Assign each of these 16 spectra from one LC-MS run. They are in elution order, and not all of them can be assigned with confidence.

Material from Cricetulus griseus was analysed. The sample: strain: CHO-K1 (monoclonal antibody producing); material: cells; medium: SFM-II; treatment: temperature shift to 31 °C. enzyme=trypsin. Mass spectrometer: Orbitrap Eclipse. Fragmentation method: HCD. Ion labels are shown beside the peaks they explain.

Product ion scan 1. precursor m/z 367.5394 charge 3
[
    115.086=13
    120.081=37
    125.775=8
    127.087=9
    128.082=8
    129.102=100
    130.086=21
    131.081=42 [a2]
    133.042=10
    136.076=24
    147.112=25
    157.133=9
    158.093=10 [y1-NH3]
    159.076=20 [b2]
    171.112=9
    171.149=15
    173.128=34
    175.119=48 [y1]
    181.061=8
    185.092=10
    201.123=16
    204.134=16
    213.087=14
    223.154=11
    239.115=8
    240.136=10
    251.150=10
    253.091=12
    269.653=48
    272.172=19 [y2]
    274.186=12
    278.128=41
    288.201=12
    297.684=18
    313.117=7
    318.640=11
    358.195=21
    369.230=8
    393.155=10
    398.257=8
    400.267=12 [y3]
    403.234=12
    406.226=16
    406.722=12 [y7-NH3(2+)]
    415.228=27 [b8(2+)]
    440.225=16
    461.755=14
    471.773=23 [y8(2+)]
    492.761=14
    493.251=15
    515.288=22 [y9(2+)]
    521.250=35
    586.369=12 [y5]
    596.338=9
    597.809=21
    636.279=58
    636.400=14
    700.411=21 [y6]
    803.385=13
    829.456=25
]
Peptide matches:
1. ASLENSVKPR (0.99)

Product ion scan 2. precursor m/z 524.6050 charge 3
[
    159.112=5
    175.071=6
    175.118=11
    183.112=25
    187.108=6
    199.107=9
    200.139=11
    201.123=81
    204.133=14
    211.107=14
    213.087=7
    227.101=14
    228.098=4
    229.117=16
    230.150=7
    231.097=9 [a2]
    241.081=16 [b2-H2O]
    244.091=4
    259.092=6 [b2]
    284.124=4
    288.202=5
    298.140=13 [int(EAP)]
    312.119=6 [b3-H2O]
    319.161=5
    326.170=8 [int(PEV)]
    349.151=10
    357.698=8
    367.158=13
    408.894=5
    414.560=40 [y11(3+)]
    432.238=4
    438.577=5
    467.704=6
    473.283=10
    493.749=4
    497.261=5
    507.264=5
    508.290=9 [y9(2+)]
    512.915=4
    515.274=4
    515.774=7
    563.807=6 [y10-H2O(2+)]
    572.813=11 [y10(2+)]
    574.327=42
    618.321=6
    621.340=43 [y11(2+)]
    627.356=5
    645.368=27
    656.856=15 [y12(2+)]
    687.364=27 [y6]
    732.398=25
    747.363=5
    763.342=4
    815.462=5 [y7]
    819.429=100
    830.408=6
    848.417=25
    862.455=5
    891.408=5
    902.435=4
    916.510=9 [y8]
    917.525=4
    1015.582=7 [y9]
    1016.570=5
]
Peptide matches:
1. EEAPEVTKPSQVEK via the M+1 peak (0.99)

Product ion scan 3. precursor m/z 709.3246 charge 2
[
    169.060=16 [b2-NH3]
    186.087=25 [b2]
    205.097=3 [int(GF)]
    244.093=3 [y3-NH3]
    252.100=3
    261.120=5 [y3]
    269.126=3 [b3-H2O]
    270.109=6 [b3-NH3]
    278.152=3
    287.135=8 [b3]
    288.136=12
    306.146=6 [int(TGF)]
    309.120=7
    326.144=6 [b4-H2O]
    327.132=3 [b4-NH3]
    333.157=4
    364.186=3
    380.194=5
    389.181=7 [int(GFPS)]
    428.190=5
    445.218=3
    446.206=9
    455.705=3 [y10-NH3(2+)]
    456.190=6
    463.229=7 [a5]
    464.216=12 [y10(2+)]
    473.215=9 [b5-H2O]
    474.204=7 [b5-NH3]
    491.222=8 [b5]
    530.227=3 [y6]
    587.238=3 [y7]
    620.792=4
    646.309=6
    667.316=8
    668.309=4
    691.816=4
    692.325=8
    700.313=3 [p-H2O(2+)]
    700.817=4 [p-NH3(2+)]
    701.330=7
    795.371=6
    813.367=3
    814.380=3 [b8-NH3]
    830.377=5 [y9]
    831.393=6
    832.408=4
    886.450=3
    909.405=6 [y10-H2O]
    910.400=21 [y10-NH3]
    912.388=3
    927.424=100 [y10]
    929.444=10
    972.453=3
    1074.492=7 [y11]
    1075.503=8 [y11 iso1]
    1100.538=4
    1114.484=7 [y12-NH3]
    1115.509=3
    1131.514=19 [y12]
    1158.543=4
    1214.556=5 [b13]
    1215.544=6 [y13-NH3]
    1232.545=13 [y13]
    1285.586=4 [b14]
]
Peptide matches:
1. GQTGFPSRGPGDGAN (0.99)

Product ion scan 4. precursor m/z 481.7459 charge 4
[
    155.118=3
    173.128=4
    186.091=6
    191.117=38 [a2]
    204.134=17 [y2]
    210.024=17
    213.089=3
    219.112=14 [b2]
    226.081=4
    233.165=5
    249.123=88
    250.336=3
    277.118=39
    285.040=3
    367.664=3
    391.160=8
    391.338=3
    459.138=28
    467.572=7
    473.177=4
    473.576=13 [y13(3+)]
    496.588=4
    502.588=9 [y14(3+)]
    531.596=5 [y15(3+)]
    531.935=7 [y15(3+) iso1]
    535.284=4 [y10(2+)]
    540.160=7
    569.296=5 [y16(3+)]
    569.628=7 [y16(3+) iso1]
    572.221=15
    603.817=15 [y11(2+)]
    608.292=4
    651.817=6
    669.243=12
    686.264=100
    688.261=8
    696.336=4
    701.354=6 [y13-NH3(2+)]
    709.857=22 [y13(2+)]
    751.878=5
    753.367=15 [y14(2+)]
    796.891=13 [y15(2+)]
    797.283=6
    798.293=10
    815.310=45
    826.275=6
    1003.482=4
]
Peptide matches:
1. AFLSSPDHVNRPINGN[+0.9840]GK (0.55)
2. AFLSSPDHVNRPIN[+0.9840]GNGK (0.25)
3. AFLSSPDHVN[+0.9840]RPINGNGK (0.05)

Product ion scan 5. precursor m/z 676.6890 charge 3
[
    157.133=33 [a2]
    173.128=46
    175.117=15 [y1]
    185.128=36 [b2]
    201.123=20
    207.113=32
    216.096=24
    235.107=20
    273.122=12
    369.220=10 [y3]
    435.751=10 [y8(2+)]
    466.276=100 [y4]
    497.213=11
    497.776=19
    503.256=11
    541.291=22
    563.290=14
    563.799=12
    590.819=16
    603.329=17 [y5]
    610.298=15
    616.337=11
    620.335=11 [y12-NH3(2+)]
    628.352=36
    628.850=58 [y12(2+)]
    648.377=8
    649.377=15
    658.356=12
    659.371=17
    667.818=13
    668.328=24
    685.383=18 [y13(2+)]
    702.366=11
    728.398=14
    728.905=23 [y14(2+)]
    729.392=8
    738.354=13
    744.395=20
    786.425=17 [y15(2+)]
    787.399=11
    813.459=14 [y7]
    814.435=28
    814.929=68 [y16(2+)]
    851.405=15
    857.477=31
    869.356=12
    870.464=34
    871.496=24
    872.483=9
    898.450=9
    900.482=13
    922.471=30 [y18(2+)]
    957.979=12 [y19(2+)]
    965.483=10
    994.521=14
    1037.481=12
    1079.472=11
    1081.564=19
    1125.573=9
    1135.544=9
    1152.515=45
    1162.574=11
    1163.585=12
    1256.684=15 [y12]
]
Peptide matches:
1. LASQGDSIGSQ[+0.9840]LGPIHPPPR (0.90)

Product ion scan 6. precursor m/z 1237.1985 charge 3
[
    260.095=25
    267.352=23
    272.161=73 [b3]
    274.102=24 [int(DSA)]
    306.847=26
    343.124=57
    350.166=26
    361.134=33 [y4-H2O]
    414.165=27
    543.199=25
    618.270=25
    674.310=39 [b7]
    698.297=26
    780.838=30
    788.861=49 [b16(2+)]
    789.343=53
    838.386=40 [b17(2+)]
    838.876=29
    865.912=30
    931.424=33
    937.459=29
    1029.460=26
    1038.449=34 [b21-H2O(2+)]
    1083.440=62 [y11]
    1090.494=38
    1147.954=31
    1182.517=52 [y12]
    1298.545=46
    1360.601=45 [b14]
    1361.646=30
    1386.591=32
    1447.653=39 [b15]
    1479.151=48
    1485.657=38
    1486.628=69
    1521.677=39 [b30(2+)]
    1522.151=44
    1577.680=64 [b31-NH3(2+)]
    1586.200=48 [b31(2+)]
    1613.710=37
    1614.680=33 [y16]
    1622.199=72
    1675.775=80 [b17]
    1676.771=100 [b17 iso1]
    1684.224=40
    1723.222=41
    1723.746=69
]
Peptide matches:
1. SLAAEDSAGDSKDLSEVSETTESTDVKDSSEASDSAS via the M+2 peak (0.90)

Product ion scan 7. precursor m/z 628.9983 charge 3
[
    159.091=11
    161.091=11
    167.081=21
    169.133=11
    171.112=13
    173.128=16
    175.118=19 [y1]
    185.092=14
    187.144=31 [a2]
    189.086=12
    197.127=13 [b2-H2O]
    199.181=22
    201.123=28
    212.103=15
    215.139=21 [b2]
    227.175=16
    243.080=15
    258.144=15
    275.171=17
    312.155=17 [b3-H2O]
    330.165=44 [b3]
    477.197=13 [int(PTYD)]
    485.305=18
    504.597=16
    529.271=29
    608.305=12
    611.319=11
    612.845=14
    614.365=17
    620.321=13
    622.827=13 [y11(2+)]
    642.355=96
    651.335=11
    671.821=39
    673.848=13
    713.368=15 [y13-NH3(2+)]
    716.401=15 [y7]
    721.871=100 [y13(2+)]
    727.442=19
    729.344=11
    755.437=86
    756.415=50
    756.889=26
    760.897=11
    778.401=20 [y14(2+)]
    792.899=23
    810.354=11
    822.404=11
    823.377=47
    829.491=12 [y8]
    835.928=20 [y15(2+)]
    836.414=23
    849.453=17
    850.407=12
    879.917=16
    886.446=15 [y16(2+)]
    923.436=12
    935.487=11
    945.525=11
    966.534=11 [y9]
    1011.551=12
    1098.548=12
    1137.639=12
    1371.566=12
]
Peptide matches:
1. LTDLPTYDHIQAALASR (0.99)

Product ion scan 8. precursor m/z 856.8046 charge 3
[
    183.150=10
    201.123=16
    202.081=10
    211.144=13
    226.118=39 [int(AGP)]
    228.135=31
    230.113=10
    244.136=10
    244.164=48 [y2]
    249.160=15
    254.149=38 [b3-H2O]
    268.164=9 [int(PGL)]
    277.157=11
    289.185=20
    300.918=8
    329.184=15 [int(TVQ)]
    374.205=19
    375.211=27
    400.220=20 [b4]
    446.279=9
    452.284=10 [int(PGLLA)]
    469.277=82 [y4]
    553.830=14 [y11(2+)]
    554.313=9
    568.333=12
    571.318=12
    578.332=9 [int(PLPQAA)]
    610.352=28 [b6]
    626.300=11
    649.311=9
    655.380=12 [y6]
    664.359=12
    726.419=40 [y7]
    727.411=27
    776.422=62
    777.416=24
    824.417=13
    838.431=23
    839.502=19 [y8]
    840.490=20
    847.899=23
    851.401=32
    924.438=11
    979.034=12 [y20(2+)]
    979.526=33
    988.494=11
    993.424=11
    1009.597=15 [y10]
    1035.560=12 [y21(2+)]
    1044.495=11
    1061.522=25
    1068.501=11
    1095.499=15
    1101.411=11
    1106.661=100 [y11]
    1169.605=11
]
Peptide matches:
1. ATVQPLPQAAGPSNQPGLLASVPQPK via the M+2 peak (0.85)
2. something unlisted (0.15)

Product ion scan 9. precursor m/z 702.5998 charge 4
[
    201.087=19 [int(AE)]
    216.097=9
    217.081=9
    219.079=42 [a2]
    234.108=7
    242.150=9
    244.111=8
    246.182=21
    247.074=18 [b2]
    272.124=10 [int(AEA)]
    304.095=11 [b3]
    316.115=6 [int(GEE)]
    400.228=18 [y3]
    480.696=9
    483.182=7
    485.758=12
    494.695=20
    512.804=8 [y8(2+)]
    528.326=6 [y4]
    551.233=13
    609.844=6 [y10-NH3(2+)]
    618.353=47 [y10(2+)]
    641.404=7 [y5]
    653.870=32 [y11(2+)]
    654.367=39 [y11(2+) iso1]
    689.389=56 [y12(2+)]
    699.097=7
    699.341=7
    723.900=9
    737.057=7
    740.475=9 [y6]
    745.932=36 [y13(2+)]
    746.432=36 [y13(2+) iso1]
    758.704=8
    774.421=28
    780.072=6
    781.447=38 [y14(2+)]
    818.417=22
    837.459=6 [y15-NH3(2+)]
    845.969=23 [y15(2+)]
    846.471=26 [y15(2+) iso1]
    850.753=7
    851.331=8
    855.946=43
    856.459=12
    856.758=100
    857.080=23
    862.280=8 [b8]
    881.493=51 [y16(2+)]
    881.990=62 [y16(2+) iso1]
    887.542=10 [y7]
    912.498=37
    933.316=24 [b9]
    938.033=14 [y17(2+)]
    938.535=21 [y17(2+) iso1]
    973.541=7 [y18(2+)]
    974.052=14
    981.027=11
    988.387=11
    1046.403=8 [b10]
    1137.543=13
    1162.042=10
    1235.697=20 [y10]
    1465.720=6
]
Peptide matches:
1. DMGEEGDQAIAEALAAPNHFVLKPQR (0.99)

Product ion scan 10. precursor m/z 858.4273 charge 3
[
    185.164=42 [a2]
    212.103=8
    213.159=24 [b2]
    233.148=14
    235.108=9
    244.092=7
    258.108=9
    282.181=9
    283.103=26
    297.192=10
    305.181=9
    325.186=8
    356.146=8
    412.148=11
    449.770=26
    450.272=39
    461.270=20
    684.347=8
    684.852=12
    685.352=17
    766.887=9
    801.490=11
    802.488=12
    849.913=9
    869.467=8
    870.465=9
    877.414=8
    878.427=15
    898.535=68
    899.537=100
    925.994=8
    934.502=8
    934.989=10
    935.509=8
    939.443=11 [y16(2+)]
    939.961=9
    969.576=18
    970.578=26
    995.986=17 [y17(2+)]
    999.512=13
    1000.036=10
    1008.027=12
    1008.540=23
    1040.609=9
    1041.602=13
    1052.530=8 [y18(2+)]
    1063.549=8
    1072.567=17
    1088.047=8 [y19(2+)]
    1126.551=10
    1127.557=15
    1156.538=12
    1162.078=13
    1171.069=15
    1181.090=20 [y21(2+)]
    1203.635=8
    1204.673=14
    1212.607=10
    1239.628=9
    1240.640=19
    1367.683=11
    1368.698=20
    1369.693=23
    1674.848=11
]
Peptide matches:
1. LVGEALLESN[+0.9840]TVIDHVYC[+57.0215]SPSLR (0.45)
2. something unlisted (0.55)

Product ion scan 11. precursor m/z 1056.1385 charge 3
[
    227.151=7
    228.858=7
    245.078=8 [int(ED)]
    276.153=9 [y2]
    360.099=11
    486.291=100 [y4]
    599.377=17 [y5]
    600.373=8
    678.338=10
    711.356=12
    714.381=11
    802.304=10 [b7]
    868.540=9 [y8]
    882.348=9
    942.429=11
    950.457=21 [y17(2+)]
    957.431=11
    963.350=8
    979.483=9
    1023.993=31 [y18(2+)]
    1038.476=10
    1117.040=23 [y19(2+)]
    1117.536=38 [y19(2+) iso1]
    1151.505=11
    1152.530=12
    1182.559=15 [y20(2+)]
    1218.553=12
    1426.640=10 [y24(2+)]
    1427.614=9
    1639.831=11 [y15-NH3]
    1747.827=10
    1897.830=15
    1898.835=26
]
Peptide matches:
1. ALEDDEEMWFNEDDDEEGKAVVIPIEK via the M+1 peak (0.90)

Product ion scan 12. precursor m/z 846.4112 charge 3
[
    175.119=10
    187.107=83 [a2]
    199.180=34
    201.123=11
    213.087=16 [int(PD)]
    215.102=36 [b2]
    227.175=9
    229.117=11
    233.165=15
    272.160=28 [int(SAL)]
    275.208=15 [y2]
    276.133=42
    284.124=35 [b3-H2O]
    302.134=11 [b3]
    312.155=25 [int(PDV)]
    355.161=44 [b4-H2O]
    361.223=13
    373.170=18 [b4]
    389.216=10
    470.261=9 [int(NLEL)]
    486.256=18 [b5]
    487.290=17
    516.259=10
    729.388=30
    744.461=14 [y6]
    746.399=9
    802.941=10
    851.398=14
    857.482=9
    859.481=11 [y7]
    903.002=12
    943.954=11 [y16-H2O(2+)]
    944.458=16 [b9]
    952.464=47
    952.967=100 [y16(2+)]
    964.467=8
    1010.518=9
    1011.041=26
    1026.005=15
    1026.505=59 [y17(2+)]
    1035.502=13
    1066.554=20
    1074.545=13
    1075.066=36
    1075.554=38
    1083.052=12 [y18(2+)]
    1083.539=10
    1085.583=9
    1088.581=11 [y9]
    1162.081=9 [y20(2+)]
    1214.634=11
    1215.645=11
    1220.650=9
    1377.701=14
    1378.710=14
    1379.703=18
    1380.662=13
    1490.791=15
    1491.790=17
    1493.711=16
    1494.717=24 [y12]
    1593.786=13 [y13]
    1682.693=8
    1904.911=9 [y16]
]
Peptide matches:
1. DVSALFPDVVN[+0.9840]C[+57.0215]MQTDNLELKK (0.45)
2. DVSALFPDVVNC[+57.0215]MQ[+0.9840]TDNLELKK (0.35)
3. something unlisted (0.20)

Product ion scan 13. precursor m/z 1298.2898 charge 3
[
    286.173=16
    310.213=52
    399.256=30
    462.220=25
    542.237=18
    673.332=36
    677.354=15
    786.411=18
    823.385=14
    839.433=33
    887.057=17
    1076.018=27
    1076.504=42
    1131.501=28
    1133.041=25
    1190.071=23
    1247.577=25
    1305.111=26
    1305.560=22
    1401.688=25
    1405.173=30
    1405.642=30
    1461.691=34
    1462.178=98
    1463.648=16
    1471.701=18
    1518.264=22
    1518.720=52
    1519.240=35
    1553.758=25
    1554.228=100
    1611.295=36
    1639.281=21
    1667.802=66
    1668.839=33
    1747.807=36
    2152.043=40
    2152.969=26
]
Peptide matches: unassigned

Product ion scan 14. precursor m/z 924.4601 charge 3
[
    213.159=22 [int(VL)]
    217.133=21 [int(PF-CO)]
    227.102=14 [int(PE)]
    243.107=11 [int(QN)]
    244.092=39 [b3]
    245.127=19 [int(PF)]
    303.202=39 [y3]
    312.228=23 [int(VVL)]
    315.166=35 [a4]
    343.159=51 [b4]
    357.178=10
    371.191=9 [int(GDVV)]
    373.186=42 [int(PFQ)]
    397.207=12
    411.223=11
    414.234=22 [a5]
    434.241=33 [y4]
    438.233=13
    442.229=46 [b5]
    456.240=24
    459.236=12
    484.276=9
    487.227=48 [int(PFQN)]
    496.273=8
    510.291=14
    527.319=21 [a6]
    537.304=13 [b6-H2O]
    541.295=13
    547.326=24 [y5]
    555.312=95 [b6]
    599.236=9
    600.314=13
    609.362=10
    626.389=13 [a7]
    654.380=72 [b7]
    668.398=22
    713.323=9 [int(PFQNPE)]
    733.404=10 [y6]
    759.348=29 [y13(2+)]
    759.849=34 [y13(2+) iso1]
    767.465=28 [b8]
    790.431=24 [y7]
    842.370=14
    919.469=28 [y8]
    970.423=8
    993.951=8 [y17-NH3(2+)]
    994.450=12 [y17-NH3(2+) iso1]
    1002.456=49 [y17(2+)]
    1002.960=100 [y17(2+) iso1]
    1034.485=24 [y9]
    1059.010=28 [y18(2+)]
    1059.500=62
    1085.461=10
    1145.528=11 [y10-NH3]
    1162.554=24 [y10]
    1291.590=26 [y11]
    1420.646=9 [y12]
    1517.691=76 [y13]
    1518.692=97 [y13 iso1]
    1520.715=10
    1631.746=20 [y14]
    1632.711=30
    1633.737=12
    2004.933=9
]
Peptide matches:
1. AGDVVLVIPFQNPEEQDEGWLMGVK via the M+1 peak (0.75)
2. AGDVVLVIPFQN[+0.9840]PEEQDEGWLMGVK (0.10)

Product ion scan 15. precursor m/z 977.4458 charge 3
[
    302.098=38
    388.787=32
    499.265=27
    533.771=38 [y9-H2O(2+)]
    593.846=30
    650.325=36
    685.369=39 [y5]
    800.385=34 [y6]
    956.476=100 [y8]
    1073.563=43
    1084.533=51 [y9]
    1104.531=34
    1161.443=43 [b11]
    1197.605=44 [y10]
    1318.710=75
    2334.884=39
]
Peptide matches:
1. IGAGDLEDC[+57.0215]DDIEDTLLQGVDSLFYR via the M+1 peak (0.60)
2. something unlisted (0.40)

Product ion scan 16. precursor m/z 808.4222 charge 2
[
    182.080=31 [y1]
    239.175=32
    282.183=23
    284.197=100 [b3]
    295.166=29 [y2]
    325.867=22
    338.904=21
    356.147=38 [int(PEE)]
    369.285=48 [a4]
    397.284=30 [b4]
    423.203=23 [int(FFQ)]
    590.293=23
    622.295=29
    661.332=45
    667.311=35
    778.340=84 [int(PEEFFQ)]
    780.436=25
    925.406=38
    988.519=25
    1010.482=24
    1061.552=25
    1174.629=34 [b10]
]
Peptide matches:
1. LGLIPEEFFQFLY (0.90)